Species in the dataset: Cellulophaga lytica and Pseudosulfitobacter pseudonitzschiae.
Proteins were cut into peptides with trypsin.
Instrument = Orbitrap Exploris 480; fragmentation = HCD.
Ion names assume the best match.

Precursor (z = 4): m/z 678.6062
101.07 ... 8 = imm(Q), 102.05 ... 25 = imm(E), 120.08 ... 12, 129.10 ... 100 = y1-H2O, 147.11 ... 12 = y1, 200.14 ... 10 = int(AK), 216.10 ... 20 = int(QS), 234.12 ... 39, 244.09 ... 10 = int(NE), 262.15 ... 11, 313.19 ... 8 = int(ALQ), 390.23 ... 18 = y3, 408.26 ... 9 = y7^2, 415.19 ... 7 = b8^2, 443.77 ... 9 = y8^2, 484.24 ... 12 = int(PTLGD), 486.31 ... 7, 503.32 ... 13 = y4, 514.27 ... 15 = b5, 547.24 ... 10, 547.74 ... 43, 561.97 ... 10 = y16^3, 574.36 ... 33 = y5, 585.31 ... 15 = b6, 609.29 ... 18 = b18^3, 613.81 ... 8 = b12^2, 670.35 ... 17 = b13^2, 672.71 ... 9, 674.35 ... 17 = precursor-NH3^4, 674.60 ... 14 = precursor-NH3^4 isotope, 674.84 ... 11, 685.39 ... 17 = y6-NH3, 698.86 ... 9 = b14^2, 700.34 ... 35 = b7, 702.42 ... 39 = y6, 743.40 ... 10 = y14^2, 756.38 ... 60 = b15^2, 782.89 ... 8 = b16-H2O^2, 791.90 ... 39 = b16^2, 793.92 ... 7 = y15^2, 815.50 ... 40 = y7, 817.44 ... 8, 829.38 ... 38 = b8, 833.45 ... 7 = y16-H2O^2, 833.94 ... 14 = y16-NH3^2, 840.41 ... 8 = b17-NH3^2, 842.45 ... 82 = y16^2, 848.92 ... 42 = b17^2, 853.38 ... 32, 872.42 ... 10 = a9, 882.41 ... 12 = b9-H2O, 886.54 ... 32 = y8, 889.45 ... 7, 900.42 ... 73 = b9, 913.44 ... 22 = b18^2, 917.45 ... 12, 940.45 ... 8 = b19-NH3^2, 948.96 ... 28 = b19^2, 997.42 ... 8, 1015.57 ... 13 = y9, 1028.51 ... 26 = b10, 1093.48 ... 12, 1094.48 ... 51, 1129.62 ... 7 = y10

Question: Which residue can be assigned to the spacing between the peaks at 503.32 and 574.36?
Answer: The peaks are 71.04 apart, matching alanine (A) with residue mass 71.04.

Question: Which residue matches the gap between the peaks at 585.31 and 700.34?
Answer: The difference is 115.03, which corresponds to aspartate (D), residue mass 115.03.

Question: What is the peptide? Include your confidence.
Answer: RQSAAADEAKPTLGDANEALQALKDK (firm, 99%)